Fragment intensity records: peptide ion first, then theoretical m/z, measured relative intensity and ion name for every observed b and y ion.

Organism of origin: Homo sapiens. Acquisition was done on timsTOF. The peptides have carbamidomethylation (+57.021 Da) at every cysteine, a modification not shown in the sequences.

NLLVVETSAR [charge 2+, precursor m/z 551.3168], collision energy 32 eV
434.24=100% y(4) / 440.29=68% b(4) / 539.36=70% b(5) / 563.28=50% y(5) /
662.35=17% y(6) / 761.42=46% y(7) / 874.50=23% y(8)

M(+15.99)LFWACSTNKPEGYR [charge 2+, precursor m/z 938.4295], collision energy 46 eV
338.18=100% y(2) / 408.20=39% b(3) / 524.25=37% y(4) / 621.30=15% y(5) /
1051.52=19% y(9) / 1211.55=51% y(10) / 1255.56=46% b(10) / 1282.58=9% y(11)

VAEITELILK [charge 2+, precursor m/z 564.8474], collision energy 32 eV
260.20=28% y(2) / 300.16=24% b(3) / 373.28=32% y(3) / 486.36=16% y(4) /
514.29=14% b(5) / 615.41=65% y(5) / 643.33=10% b(6) / 716.46=100% y(6) /
756.41=10% b(7) / 829.54=40% y(7) / 958.58=43% y(8) / 1029.62=18% y(9)